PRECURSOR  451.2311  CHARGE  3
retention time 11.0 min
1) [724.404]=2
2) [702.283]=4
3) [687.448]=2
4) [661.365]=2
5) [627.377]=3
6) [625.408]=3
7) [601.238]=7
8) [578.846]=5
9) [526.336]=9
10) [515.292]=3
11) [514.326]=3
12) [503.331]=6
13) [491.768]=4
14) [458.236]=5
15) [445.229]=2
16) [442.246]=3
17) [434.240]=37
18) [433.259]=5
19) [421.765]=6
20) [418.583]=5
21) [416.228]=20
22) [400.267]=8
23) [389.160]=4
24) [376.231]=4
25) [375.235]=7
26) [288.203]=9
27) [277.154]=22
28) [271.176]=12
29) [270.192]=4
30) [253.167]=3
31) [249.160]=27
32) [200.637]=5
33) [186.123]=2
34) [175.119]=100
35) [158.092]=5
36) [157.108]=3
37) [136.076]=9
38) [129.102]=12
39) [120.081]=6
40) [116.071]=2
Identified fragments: 175.119 is y1, 375.235 is y3, 503.331 is y4, 376.231 is y6^2+, 389.160 is b3, 601.238 is b5, 702.283 is b6, 157.108 is y1-H2O, 158.092 is y1-NH3, 445.229 is parent-H2O^3+, 120.081 is imm F
Putative IDs:
- RCEPDTFKTVR - 99%
Formula: C57H94N18O18S
Monoisotopic mass: 1350.6714 Da
Matched intensity: 38%
Bonds covered: 6 of 10
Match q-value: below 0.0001
Protein's organism: Akkermansia muciniphila
Stretches of unproven order: R1-E3, P4-D5, T9-V10

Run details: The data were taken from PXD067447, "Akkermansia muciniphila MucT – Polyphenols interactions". This one is from Akkermansia muciniphila ATCC BAA-835. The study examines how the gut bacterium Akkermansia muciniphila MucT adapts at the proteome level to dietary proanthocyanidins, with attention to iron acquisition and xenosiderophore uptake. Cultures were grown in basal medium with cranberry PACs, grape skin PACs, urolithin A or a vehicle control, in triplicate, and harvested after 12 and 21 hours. Sample details: strain: MucT (ATCC BAA-835); material: cells; medium: basal medium; treatment: vehicle control; time: 21 h. Proteins were digested with trypsin. Mass spectrometer Orbitrap Exploris 480, fragmentation HCD.